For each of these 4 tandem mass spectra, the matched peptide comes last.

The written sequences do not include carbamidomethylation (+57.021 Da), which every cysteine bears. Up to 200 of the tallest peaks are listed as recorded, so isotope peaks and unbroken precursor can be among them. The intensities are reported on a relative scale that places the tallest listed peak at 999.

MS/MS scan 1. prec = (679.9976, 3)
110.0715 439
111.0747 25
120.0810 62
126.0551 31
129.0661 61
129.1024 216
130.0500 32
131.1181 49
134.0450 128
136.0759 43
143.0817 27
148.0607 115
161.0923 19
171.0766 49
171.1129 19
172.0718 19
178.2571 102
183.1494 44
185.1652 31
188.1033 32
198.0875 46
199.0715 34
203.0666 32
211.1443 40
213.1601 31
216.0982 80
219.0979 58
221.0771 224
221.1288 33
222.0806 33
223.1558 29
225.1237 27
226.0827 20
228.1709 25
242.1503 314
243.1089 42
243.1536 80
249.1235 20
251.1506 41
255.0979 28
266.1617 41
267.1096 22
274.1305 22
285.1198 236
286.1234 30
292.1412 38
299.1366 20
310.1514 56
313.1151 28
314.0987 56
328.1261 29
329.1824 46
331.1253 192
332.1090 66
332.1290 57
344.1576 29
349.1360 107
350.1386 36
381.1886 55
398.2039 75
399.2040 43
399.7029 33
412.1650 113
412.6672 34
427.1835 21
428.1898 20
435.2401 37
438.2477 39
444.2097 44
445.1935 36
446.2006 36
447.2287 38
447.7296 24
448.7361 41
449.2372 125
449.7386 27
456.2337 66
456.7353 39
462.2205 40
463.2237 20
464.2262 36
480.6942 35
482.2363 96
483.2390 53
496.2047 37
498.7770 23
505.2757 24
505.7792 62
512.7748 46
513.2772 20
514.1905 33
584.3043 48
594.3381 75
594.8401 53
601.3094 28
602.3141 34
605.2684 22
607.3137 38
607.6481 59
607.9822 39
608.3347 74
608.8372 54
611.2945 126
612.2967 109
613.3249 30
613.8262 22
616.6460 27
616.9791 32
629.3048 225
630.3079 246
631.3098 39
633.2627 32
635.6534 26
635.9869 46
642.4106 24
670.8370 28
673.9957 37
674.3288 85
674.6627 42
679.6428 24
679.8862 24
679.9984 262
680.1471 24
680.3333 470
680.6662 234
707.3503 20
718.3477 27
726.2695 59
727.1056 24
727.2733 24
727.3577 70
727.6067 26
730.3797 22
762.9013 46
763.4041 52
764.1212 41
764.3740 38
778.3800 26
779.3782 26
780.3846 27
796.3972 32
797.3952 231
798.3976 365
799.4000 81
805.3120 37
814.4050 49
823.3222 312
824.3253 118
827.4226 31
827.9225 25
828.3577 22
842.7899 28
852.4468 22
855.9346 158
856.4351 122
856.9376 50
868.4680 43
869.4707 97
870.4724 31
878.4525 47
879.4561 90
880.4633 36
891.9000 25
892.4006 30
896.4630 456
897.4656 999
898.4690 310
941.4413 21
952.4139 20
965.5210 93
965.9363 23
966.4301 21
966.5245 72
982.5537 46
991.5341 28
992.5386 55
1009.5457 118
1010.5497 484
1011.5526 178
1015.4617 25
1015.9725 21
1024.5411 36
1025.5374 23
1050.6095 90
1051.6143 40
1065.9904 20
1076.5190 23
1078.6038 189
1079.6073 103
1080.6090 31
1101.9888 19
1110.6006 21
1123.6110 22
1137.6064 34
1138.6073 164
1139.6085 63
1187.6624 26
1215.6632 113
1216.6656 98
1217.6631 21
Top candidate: LYRSLFGQLHPPDEGHGD [good]
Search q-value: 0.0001
Protein match: Protein AATF (AATF, Q9NY61)
Protein's organism: Homo sapiens
Precursor neutral mass: 2036.971 Da
Marked peaks: 680.3333 [precursor+++ M+1]; 110.0715 [imm(H)]; 823.3222 [y8]; 679.9984 [precursor+++]; 680.6662 [precursor+++ M+2]; 1078.6038 [b9]; 855.9346 [b15++]; 134.0450 [y1]; 856.4351 [b15++ M+1]; 824.3253 [y8 M+1]; 1215.6632 [b10]; 412.1650 [y8++]; 1079.6073 [b9 M+1]; 1216.6656 [b10 M+1]; 965.5210 [b8]; 1050.6095 [a9]; 674.3288 [precursor-NH3+++]; 608.3347 [b10++]; 966.5245 [b8 M+1]; 120.0810 [imm(F)]; 726.2695 [y7]; 608.8372 [b10++ M+1]; 763.4041 [b13++ M+1]; 856.9376 [b15++ M+2]; 762.9013 [b13++]; 136.0759 [imm(Y)]; 674.6627 [precursor-NH3+++ M+1]; 1051.6143 [a9 M+1]; 673.9957 [precursor-H2O+++]; 496.2047 [internal PPDEG]; 805.3120 [y8-H2O]; 480.6942 [y9++]; 412.6672 [y8++ M+1]; 514.1905 [y5]; 633.2627 [internal PPDEGH]; 827.4226 [b14++]; 1080.6090 [b9 M+2]; 328.1261 [y3]; 1187.6624 [a10]; 111.0747 [imm(H) M+1]; 827.9225 [b14++ M+1]; 727.2733 [y7 M+1]; 1217.6631 [b10 M+2]

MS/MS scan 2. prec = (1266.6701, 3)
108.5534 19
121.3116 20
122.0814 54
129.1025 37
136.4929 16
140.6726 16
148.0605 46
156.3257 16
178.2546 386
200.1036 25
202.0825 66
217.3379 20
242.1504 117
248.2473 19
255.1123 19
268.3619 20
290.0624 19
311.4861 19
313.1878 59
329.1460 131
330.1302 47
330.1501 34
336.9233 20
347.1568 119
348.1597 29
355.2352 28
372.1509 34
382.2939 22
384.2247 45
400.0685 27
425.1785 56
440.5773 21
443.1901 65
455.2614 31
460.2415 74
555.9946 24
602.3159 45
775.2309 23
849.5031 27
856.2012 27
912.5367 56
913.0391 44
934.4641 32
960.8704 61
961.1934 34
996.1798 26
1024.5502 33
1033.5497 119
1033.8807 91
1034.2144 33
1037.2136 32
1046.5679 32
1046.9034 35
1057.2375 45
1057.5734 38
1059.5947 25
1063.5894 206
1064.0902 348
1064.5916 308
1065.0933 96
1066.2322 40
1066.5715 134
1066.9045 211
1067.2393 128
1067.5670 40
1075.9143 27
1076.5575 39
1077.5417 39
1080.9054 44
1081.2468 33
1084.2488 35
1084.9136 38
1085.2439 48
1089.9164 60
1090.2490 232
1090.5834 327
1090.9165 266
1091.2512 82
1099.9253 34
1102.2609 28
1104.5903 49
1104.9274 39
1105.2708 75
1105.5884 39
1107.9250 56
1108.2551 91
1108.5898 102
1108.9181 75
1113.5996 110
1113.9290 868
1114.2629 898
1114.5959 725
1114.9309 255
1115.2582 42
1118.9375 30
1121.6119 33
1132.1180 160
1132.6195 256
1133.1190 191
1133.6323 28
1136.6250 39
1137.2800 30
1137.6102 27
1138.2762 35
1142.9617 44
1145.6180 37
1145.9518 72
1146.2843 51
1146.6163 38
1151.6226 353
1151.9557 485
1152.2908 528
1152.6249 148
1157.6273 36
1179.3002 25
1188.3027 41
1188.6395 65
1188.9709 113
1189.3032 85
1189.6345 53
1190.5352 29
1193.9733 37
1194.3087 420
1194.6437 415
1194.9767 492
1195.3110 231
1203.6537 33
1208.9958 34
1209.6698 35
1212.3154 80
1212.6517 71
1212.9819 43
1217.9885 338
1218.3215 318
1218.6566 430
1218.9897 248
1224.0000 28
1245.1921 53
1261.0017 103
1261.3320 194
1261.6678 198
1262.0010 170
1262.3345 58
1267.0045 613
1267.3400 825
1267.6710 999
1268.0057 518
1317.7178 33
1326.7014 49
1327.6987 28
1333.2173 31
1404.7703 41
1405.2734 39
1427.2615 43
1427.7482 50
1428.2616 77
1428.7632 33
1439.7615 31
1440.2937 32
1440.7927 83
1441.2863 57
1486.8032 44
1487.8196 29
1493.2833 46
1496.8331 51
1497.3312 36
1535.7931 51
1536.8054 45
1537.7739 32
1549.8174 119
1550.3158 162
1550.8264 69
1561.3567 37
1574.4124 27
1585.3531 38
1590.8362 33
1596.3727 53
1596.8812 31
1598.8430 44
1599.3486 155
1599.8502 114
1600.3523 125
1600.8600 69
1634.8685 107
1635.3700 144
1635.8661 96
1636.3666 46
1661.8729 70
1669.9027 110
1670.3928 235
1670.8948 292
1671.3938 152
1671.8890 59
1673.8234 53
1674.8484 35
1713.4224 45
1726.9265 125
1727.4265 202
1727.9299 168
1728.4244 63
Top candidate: NSTSAPAAKPKRAKASKKSTDHPKYSDMIVAAIQAE [good]
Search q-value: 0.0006
Protein match: Histone H1.0 (H1-0, P07305)
Protein's organism: Homo sapiens
Precursor neutral mass: 3796.988 Da
Marked peaks: 1064.0902 [b21++ M+1]; 1064.5916 [b21++ M+2]; 1670.8948 [b32++ M+2]; 1132.6195 [b22++ M+1]; 1670.3928 [b32++ M+1]; 1063.5894 [b21++]; 1261.6678 [precursor-NH3+++ M+2]; 1261.3320 [precursor-NH3+++ M+1]; 1133.1190 [b22++ M+2]; 1262.0010 [precursor-NH3+++ M+3]; 1132.1180 [b22++]; 1599.3486 [b30++ M+1]; 1671.3938 [b32++ M+3]; 329.1460 [y3-H2O]; 1600.3523 [b30++ M+3]; 347.1568 [y3]; 1599.8502 [b30++ M+2]; 1669.9027 [b32++]; 1261.0017 [precursor-NH3+++]; 1065.0933 [b21++ M+3]; 460.2415 [y4]; 202.0825 [b2]; 443.1901 [b5-H2O]; 1535.7931 [y14]; 330.1302 [y3-NH3]; 148.0605 [y1]; 602.3159 [y6]; 1536.8054 [y14 M+1]; 1598.8430 [b30++]; 1427.2615 [b27++]; 1585.3531 [y29++]; 1209.6698 [b12]; 372.1509 [b4-H2O]; 330.1501 [y3-H2O M+1]; 1317.7178 [b25-NH3++]; 348.1597 [y3 M+1]

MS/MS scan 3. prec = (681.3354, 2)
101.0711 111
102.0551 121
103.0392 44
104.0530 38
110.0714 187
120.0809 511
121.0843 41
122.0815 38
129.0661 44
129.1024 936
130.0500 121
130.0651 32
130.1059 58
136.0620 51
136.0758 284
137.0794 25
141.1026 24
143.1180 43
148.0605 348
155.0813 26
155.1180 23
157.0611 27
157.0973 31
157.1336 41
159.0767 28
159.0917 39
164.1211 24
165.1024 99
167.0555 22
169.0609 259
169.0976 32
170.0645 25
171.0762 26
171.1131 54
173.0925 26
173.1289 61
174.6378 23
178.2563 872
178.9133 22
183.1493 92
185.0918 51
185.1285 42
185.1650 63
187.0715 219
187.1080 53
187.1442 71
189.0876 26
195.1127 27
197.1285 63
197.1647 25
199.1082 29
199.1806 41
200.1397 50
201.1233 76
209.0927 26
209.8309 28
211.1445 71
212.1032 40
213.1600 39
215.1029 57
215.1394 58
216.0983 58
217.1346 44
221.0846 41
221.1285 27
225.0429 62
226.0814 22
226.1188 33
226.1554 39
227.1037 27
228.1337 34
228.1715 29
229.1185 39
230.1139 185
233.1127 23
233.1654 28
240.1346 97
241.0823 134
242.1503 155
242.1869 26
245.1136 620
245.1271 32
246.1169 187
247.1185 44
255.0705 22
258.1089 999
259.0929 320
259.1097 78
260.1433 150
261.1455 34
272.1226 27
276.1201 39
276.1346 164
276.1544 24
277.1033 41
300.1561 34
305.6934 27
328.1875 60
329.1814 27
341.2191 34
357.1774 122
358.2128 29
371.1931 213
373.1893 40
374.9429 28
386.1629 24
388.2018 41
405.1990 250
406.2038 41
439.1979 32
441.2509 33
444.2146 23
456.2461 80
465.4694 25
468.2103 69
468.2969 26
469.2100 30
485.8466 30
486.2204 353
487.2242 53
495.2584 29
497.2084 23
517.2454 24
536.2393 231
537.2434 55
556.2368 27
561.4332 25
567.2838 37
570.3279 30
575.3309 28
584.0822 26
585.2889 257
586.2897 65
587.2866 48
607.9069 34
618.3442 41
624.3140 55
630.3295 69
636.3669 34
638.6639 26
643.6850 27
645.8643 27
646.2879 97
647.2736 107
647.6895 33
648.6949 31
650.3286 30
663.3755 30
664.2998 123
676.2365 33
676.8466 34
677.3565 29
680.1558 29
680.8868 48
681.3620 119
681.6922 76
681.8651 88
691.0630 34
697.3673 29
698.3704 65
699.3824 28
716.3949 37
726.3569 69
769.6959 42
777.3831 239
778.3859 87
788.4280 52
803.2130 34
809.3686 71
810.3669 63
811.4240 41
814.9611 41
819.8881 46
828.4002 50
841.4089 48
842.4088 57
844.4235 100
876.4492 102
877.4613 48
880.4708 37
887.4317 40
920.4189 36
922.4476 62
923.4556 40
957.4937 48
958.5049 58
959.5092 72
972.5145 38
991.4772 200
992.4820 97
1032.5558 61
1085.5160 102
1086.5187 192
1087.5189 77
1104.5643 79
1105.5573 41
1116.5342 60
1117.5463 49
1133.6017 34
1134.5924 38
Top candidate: (+42.01)-SGALDVLQMKEE [firm]
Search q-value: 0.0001
Precursor neutral mass: 1360.656 Da
Marked peaks: 258.1089 [b3]; 486.2204 [b5]; 148.0605 [y1]; 259.0929 [y2-H2O]; 169.0609 [b2-H2O]; 585.2889 [b6]; 405.1990 [y3]; 777.3831 [y6]; 536.2393 [y4]; 187.0715 [b2]; 371.1931 [b4]; 991.4772 [y8]; 230.1139 [a3]; 242.1503 [internal GAL]; 664.2998 [y5]; 357.1774 [internal GALD]; 102.0551 [a1]; 130.0500 [b1]; 101.0711 [imm(Q)]; 647.2736 [y5-NH3]; 876.4492 [y7]; 992.4820 [y8 M+1]; 646.2879 [y5-H2O]; 778.3859 [y6 M+1]; 456.2461 [internal DVLQ]; 1104.5643 [y9]; 259.1097 [b3 M+1]; 468.2103 [b5-H2O]; 586.2897 [b6 M+1]; 698.3704 [b7]; 328.1875 [internal LDV]; 537.2434 [y4 M+1]; 487.2242 [b5 M+1]; 277.1033 [y2]; 388.2018 [internal QMK]; 406.2038 [y3 M+1]; 373.1893 [internal LQM]; 104.0530 [imm(M)]; 567.2838 [b6-H2O]; 300.1561 [internal ALD]; 341.2191 [internal VLQ]; 469.2100 [b5-H2O M+1]; 159.0767 [a2]; 170.0645 [b2-H2O M+1]; 517.2454 [internal QMKE]

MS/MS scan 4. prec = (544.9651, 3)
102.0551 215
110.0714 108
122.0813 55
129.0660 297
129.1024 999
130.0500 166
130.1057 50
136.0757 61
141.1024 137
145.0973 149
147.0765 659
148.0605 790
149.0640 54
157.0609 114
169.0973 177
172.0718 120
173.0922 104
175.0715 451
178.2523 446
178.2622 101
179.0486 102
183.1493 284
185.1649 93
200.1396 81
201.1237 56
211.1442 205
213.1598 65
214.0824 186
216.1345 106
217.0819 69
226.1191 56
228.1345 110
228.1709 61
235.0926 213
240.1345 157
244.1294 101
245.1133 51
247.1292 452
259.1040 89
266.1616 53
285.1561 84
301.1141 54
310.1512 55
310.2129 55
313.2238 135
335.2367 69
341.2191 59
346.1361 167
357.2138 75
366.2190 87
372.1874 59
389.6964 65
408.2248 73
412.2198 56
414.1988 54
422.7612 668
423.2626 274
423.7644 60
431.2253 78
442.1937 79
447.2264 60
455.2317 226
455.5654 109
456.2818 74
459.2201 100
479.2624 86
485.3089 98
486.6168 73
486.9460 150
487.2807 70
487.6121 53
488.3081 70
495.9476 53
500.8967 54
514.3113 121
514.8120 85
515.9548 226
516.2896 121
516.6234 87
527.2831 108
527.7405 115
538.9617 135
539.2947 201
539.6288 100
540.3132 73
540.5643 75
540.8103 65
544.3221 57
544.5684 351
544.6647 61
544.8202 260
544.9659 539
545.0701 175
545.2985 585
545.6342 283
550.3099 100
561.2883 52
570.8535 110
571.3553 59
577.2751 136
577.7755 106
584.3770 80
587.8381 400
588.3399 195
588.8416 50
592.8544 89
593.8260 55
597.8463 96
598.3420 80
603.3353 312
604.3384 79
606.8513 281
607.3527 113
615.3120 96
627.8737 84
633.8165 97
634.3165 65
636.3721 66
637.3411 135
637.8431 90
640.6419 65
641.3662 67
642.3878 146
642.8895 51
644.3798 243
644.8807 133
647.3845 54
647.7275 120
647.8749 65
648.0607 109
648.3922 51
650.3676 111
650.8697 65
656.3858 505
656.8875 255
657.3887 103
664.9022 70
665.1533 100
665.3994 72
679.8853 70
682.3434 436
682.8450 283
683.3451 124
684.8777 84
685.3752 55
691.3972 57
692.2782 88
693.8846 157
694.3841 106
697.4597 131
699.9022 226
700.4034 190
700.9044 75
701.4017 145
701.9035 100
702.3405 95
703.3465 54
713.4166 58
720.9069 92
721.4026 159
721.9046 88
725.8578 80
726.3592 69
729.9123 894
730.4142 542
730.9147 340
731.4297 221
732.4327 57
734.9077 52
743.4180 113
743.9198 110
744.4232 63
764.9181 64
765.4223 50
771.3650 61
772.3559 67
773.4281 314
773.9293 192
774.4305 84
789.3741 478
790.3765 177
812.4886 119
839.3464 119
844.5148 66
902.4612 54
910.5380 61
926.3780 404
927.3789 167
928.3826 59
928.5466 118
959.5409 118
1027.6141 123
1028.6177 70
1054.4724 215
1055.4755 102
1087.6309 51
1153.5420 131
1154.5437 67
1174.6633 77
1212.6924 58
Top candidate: SSGNISKDLKDKIVE [firm]
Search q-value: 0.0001
Protein match: E3 ubiquitin-protein ligase RBBP6 (RBBP6, Q7Z6E9)
Protein's organism: Homo sapiens
Precursor neutral mass: 1631.873 Da
Marked peaks: 729.9123 [y13++]; 148.0605 [y1]; 422.7612 [y7++]; 147.0765 [a2]; 545.2985 [precursor+++ M+1]; 730.4142 [y13++ M+1]; 544.9659 [precursor+++]; 789.3741 [b8]; 247.1292 [y2]; 175.0715 [b2]; 587.8381 [y10++]; 730.9147 [y13++ M+2]; 773.4281 [y14++]; 603.3353 [y5]; 545.6342 [precursor+++ M+2]; 423.2626 [y7++ M+1]; 644.3798 [y11++]; 515.9548 [y14+++]; 731.4297 [y6]; 102.0551 [imm(E)]; 539.2947 [precursor-NH3+++]; 588.3399 [y10++ M+1]; 773.9293 [y14++ M+1]; 214.0824 [b3-H2O]; 790.3765 [b8 M+1]; 346.1361 [b4]; 130.0500 [y1-H2O]; 721.4026 [y13-NH3++]; 693.8846 [b13++]; 486.9460 [y13+++]; 637.3411 [b12++]; 538.9617 [precursor-H2O+++]; 644.8807 [y11++ M+1]; 516.2896 [y14+++ M+1]; 172.0718 [internal GN]; 959.5409 [y8]; 157.0609 [b2-H2O]; 743.4180 [b14++]; 743.9198 [b14++ M+1]; 228.1345 [internal NI]; 694.3841 [b13++ M+1]; 216.1345 [internal SK]; 244.1294 [internal KD]; 539.6288 [precursor-NH3+++ M+1]; 459.2201 [b5]; 485.3089 [internal KDLK]; 185.1649 [internal IV-CO]; 720.9069 [y13-H2O++]; 637.8431 [b12++ M+1]; 259.1040 [internal SGN]; 721.9046 [y13-NH3++ M+1]; 366.2190 [y6++]; 516.6234 [y14+++ M+2]; 285.1561 [internal GNI]; 684.8777 [b13-H2O++]; 774.4305 [y14++ M+2]; 200.1396 [internal NI-CO]; 442.1937 [b5-NH3]; 604.3384 [y5 M+1]; 431.2253 [a5]; 1174.6633 [y10]; 357.2138 [y6-H2O++]; 456.2818 [internal DKIV]; 487.2807 [y13+++ M+1]; 488.3081 [y4]; 844.5148 [y7]; 213.1598 [internal IV]; 764.9181 [y14-NH3++]; 744.4232 [b14++ M+2]; 771.3650 [b8-H2O]; 423.7644 [y7++ M+2]; 372.1874 [internal SGNI]; 713.4166 [y6-H2O]; 732.4327 [y6 M+1]; 201.1237 [internal IS]; 685.3752 [b13-H2O++ M+1]; 149.0640 [y1 M+1]; 902.4612 [b9]; 487.6121 [y13+++ M+2]; 734.9077 [b14-NH3++]; 1087.6309 [y9]; 588.8416 [y10++ M+2]; 765.4223 [y14-NH3++ M+1]

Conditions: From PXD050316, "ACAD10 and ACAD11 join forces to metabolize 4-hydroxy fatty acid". The sample analysed here came from Homo sapiens. Recorded for this sample: material: cell lysate affinity pull-down; extract: anti-HA pull-down. Digestion protease: Glu-C. Spectra from Orbitrap Fusion Lumos, fragmentation method HCD.